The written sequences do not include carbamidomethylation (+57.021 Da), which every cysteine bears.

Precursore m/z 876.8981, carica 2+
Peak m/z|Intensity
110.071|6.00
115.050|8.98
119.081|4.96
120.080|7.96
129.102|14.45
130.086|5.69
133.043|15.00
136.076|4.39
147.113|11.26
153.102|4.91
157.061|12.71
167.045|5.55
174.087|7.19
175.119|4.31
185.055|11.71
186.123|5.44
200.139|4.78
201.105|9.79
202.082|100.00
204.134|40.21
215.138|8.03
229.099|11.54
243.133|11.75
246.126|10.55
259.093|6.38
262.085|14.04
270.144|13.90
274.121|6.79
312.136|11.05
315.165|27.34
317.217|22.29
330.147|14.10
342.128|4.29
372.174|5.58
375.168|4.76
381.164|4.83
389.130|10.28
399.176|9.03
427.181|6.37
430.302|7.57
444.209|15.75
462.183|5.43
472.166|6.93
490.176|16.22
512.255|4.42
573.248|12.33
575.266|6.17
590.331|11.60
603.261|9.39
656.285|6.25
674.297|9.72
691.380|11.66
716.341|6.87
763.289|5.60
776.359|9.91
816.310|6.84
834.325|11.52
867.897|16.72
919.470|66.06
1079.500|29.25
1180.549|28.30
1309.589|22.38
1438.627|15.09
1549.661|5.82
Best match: SNLEETCPMTCILGK (firm, 99%)
PTMs: only the fixed ones
Calculated mass: 1751.7892 Da
Mass error: -4.3 ppm
Protein match: Protein polybromo-1 (PBRM1, Q86U86)
Location: 1218-1232
Species: Homo sapiens
Peptide ends: one end was not made by the enzyme
Order not shown by the fragments: S1-N2, P8-M9
Peak identities: 147.113 -> y1, 204.134 -> y2, 317.217 -> y3, 430.302 -> y4, 590.331 -> y5, 691.380 -> y6, 919.470 -> y8, 1079.500 -> y9, 1180.549 -> y10, 1309.589 -> y11, 1438.627 -> y12, 776.359 -> y13 2+, 202.082 -> b2, 315.165 -> b3, 444.209 -> b4, 573.248 -> b5, 674.297 -> b6, 834.325 -> b7, 1549.661 -> b13, 129.102 -> y1-H2O, 130.086 -> y1-NH3, 186.123 -> y2-H2O, 185.055 -> b2-NH3, 427.181 -> b4-NH3, 656.285 -> b6-H2O, 816.310 -> b7-H2O, 174.087 -> a2, 867.897 -> precursor-H2O 2+, 201.105 -> int PM-CO, 215.138 -> int LE-CO, 229.099 -> int PM, 243.133 -> int LE, 246.126 -> int CI-CO, 259.093 -> int EE, 262.085 -> int TC, 274.121 -> int CI, 312.136 -> int PMT-H2O, 330.147 -> int PMT, 372.174 -> int LEE, 375.168 -> int TCI, 389.130 -> int CPM, 490.176 -> int TCPM, 603.261 -> int PMTCI, 716.341 -> int PMTCIL, 133.043 -> imm(C(cam))

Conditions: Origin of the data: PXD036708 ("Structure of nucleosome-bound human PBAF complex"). Sample: Homo sapiens. Recorded for this sample: strain: Expi293F; material: purified recombinant PBAF complex bound to acetylated nucleosome; treatment: DSS cross-linking with ADP-BeF3. Protease for the digest: trypsin. Instrument = Q Exactive; fragmentation = HCD.